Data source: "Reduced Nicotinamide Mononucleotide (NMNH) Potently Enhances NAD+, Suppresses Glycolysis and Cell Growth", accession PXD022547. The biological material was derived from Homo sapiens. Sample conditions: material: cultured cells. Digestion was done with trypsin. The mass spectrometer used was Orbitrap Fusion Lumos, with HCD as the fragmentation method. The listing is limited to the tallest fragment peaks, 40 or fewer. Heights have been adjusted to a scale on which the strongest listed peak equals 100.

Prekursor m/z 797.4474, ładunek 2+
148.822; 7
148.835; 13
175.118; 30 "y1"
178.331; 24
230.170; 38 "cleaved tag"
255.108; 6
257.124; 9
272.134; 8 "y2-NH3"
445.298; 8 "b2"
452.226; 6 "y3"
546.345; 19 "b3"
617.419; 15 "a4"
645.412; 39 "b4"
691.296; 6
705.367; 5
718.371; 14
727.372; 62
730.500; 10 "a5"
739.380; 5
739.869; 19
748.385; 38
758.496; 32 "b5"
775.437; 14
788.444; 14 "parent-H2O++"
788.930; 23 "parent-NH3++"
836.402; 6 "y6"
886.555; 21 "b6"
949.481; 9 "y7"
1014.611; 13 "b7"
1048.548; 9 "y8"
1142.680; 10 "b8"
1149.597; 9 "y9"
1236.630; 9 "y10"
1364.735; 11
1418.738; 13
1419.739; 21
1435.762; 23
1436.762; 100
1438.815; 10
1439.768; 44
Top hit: K(+229.16)STVLQQQYNR, high
Precursor error: -2.2 ppm
Cleavages seen: 9 of 10
From protein: Talin-1 (TLN1, Q9Y490)
Precursor neutral mass: 1592.880 Da